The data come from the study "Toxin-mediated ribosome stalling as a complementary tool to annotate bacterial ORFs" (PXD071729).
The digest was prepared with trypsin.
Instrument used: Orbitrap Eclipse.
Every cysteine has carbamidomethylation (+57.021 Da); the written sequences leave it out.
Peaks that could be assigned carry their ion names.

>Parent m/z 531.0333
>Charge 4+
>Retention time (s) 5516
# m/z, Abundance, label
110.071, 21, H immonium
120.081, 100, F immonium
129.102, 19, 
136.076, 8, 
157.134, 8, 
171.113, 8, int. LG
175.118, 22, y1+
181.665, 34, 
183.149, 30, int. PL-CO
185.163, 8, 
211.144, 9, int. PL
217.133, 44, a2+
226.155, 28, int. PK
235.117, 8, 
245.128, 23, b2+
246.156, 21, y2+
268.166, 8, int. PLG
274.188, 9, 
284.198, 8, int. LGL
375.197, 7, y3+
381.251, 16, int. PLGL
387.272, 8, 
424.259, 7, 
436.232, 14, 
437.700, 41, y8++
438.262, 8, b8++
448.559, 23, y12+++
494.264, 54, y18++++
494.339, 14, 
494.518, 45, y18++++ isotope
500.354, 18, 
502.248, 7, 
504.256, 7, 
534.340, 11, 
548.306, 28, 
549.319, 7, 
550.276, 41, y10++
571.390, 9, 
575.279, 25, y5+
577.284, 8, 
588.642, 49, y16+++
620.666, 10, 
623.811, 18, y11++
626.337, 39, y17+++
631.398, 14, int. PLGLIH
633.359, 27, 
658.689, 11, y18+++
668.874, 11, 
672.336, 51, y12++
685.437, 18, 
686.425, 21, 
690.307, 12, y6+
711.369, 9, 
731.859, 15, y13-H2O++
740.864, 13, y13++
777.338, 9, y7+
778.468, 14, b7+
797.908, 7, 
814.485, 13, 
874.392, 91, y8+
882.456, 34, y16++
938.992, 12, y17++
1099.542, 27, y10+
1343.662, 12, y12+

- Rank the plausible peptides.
    FPLGLIHPFPKPSDAEEAR, 0.99